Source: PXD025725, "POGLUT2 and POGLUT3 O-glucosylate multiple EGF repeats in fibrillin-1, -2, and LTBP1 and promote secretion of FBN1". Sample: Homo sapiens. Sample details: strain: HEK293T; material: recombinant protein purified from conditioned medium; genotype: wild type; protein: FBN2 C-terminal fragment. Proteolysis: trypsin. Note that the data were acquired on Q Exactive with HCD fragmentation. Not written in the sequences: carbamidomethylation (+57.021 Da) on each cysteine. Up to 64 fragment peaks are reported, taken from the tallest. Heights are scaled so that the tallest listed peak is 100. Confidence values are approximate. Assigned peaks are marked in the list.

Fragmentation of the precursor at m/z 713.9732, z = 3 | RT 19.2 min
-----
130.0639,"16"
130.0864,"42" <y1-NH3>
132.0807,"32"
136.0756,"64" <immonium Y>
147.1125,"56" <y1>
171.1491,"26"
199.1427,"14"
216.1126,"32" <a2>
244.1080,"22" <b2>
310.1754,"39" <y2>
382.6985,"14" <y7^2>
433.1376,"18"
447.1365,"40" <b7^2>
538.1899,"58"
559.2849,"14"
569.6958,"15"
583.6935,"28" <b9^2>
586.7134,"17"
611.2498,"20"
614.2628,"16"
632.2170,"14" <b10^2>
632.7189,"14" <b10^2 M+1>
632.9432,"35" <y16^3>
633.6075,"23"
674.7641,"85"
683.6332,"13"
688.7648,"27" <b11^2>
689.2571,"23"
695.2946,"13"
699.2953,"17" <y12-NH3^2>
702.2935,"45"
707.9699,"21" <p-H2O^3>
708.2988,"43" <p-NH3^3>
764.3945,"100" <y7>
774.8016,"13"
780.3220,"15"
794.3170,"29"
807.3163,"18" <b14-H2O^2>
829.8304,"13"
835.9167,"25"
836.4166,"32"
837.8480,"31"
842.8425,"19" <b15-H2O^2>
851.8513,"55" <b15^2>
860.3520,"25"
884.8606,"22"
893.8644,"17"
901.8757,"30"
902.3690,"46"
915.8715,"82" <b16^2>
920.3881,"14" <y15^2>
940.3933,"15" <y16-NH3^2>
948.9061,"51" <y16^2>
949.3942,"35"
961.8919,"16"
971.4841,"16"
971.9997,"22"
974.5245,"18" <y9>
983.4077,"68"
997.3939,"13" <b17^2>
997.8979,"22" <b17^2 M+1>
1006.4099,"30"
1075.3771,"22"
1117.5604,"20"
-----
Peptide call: GWGHQCELCPLPGTAQYK + a calcium ion in place of two protons (+37.947 Da) (site open) (90%)
Species: Homo sapiens
Precursor neutral mass: 2138.898 Da